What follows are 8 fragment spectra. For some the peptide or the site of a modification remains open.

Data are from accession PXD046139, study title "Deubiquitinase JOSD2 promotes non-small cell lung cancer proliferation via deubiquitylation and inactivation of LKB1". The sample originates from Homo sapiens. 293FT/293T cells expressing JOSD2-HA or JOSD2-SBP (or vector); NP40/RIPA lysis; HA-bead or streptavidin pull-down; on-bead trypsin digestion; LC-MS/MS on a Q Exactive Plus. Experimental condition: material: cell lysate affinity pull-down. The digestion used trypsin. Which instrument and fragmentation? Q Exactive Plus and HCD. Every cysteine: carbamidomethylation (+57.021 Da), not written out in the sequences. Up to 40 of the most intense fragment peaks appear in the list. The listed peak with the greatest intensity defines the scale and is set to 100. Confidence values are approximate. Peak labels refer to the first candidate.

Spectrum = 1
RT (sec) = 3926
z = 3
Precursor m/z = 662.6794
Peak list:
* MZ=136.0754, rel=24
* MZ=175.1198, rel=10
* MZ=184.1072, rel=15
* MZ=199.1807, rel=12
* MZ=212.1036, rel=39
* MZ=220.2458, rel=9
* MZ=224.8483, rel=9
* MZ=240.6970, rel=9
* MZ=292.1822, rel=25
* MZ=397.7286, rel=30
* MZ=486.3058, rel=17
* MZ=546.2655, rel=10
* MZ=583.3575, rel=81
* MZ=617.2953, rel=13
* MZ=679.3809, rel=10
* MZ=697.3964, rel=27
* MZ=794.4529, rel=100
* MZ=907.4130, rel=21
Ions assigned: 136.0754 -> Imm-Y, 175.1198 -> y1, 184.1072 -> internal PN-CO, 199.1807 -> a2, 212.1036 -> internal PN, 292.1822 -> y5++, 397.7286 -> y7++, 486.3058 -> y4, 583.3575 -> y5, 679.3809 -> y6-H2O, 697.3964 -> y6, 794.4529 -> y7, 907.4130 -> b7
Candidate peptides:
1. LLECLDYLTAPNPPTIR (confidence 90%)
Modifications: only the fixed ones | Elemental formula: C89H144N22O27S | Calculated mass: 1985.0292 Da | Organism: Homo sapiens | Neutral mass: 1985.016 Da

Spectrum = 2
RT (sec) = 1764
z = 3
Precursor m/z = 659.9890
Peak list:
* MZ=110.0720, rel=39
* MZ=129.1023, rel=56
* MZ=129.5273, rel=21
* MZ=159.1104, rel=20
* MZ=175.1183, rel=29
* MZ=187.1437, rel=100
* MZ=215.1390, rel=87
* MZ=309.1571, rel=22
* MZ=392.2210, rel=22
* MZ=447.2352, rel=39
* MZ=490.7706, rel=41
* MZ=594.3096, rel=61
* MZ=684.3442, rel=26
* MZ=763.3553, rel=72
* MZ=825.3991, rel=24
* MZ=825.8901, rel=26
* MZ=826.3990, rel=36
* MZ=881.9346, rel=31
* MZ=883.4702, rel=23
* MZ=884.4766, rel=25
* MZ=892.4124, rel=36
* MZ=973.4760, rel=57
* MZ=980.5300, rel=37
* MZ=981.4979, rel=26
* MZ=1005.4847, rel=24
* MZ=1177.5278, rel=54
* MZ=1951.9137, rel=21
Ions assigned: 110.0720 -> Imm-H, 129.1023 -> y1-H2O, 447.2352 -> y3, 684.3442 -> b6-H2O, 763.3553 -> y6, 825.8901 -> b15-H2O++, 826.3990 -> b15-H2O++ iso1, 973.4760 -> b9, 1005.4847 -> y8, 1177.5278 -> y10
Candidate peptides:
1. KQGWTTVGDLEGCVHYK (confidence 90%)
Modifications: only the fixed ones | Elemental formula: C87H132N24O27S | Calculated mass: 1976.9414 Da | Organism: Homo sapiens | Neutral mass: 1976.945 Da

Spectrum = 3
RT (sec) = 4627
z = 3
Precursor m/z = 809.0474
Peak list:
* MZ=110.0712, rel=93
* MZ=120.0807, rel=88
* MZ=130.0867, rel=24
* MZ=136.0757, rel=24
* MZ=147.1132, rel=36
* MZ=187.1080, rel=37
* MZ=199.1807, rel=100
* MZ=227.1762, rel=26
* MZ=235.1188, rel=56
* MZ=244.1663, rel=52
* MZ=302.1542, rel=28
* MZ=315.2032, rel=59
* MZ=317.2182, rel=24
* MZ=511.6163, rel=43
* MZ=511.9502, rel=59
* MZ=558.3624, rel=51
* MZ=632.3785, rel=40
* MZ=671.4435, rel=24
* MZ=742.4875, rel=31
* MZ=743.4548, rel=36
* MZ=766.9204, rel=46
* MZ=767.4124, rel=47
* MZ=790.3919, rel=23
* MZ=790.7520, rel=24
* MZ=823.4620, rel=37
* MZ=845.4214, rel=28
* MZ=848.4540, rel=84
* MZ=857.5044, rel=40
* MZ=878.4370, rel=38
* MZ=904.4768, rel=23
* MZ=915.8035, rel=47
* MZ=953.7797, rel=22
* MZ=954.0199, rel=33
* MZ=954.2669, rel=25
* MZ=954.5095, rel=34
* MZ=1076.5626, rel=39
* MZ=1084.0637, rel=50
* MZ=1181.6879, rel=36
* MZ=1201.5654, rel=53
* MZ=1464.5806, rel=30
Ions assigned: 120.0807 -> Imm-F, 130.0867 -> y1-NH3, 147.1132 -> y1, 187.1080 -> b2, 244.1663 -> y2, 315.2032 -> y3, 632.3785 -> y6, 848.4540 -> y8, 1076.5626 -> y10, 1464.5806 -> b13
Candidate peptides:
1. SVLGPEDFMDEEDLSEFGIAPK (confidence 90%)
Modifications: none | Elemental formula: C107H161N23O39S | Calculated mass: 2424.1043 Da | Organism: Homo sapiens | Neutral mass: 2424.120 Da

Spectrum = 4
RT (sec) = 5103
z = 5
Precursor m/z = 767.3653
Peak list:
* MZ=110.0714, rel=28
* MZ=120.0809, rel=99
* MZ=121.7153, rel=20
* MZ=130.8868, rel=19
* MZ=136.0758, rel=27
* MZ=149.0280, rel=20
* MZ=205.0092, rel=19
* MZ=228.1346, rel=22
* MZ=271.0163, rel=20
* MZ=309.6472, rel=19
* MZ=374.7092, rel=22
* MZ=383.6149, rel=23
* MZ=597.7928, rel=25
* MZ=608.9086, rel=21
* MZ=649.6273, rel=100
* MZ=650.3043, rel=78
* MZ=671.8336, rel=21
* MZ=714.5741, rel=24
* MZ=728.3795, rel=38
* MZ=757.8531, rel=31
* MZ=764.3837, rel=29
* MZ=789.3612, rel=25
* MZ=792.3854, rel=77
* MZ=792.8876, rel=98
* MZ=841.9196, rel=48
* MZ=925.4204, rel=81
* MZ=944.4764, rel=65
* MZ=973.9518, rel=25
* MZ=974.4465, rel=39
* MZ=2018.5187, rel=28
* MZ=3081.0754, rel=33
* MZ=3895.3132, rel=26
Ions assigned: 110.0714 -> Imm-H, 120.0809 -> Imm-F, 136.0758 -> Imm-Y, 228.1346 -> internal LN, 309.6472 -> y5-NH3++, 597.7928 -> b10++, 649.6273 -> y17+++, 792.3854 -> b13++, 792.8876 -> b13++ iso1, 841.9196 -> b14++, 925.4204 -> y16++, 973.9518 -> y17++, 974.4465 -> y17++ iso1
Candidate peptides:
1. YAHLNMDLHVFIEVFGPPCEAYALMAHAMEEVK (confidence 60%)
2. none of these (confidence 40%)
Neutral mass: 3831.790 Da

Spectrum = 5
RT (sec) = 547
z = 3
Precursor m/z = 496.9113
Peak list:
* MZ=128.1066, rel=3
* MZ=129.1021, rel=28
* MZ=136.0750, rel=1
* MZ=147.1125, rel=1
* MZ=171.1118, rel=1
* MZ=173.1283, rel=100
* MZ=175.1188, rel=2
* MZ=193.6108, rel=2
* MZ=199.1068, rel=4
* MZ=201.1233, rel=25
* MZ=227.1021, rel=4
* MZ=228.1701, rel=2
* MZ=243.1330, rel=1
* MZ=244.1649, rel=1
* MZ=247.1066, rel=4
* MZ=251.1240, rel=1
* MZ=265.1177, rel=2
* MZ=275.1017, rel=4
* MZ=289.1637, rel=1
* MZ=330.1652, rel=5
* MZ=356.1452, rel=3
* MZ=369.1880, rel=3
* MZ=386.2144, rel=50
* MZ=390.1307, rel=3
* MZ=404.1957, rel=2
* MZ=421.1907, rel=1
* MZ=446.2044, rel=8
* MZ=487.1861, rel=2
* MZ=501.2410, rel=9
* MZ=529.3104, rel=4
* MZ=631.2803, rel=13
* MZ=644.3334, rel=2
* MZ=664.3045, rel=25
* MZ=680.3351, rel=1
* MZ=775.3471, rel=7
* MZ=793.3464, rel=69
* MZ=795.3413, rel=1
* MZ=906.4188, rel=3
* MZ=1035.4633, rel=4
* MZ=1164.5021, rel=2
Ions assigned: 129.1021 -> y1-H2O, 147.1125 -> y1, 228.1701 -> b2, 244.1649 -> y2, 421.1907 -> y10+++, 529.3104 -> y4, 631.2803 -> y10++, 644.3334 -> y5, 906.4188 -> y7, 1035.4633 -> y8, 1164.5021 -> y9
Candidate peptides:
1. VKPEEMMDERPK (confidence 90%)
Modifications: none | Elemental formula: C62H105N17O21S2 | Calculated mass: 1487.7112 Da | Organism: Homo sapiens | Neutral mass: 1487.712 Da

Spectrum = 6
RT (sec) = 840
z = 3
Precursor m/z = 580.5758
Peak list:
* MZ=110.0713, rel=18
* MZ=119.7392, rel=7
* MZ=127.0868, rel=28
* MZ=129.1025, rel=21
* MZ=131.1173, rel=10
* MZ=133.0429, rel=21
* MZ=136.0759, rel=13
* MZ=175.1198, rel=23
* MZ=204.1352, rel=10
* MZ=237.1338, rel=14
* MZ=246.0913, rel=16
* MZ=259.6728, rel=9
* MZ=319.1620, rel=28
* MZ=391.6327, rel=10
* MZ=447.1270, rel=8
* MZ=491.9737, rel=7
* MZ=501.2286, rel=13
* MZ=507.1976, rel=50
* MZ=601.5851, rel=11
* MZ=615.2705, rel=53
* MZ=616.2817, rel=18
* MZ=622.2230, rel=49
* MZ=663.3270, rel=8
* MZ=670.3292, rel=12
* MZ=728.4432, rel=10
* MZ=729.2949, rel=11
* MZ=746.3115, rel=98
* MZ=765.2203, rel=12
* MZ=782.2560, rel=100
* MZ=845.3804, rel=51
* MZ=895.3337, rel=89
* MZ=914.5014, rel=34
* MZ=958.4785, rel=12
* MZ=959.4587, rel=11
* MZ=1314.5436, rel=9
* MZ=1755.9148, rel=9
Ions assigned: 133.0429 -> Imm-C(cam), 175.1198 -> y1, 246.0913 -> internal NM, 391.6327 -> y6++, 501.2286 -> b5, 507.1976 -> y4, 615.2705 -> b6, 622.2230 -> y5, 729.2949 -> b7-NH3, 746.3115 -> b7, 765.2203 -> y6-NH3, 782.2560 -> y6, 845.3804 -> b8, 895.3337 -> y7, 958.4785 -> b9
Candidate peptides:
1. KGDAENMVLCDGCDR (confidence 99%)
Modifications: only the fixed ones | Elemental formula: C66H110N22O27S3 | Calculated mass: 1738.7073 Da | Organism: Homo sapiens | Neutral mass: 1738.706 Da

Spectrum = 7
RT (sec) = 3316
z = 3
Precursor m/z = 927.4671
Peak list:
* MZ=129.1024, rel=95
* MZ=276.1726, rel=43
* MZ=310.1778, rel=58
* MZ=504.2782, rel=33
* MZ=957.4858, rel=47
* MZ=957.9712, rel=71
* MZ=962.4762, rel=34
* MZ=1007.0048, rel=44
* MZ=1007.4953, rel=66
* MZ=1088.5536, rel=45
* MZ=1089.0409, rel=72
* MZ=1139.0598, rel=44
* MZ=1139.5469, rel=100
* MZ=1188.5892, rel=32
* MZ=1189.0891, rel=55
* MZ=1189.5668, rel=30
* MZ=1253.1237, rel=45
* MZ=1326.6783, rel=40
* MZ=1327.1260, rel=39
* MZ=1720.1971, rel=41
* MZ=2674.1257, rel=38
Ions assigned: 129.1024 -> y1-H2O, 276.1726 -> b2, 310.1778 -> y2, 504.2782 -> b4, 1007.0048 -> y17++, 1088.5536 -> y18++, 1139.0598 -> y19++, 1188.5892 -> y20++, 1189.0891 -> y20++ iso1, 1253.1237 -> y21++
Candidate peptides:
1. KFEVTYVSLQFCSPRPESMAIYK (confidence 90%)
Modifications: only the fixed ones | Elemental formula: C127H194N30O36S2 | Calculated mass: 2779.3713 Da | Organism: Homo sapiens | Neutral mass: 2779.379 Da

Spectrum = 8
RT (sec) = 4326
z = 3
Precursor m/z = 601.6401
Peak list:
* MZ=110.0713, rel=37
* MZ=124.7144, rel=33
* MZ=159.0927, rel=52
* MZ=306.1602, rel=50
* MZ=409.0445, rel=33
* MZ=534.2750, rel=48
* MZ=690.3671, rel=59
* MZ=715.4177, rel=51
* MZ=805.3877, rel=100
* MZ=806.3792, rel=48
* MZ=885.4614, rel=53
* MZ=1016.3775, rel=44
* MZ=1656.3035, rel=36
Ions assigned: 159.0927 -> Imm-W, 306.1602 -> y2, 534.2750 -> y4, 690.3671 -> y6, 805.3877 -> y7, 806.3792 -> b15-NH3++, 885.4614 -> b8
Candidate peptides:
1. AKDAELAWIDGVLDMR (confidence 90%)
Modifications: none | Elemental formula: C79H127N21O25S | Calculated mass: 1801.9033 Da | Organism: Homo sapiens | Neutral mass: 1801.898 Da